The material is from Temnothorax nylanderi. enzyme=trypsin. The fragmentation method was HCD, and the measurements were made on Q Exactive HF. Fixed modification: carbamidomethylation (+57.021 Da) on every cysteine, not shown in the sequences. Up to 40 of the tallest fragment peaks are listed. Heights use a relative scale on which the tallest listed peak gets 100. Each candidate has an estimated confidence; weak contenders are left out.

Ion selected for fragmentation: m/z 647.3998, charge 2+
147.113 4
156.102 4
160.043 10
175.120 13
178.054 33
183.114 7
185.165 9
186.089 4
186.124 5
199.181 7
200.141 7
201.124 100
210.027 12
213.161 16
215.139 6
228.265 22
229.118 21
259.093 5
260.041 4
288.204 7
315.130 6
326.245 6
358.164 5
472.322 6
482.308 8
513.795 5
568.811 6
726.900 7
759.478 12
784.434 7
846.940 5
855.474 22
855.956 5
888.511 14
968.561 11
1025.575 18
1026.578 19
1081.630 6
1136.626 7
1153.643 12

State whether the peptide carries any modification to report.
No, none.

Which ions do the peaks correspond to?
175.120 y1, 288.204 y2, 482.308 y4, 784.434 y7, 855.474 y8, 968.561 y9, 213.161 b2, 326.245 b3, 185.165 a2

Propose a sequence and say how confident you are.
LVIIASNTPPLR (confidence 99%)

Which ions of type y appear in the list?
y1, y2, y4, y7, y8 and y9.

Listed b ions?
b2 and b3.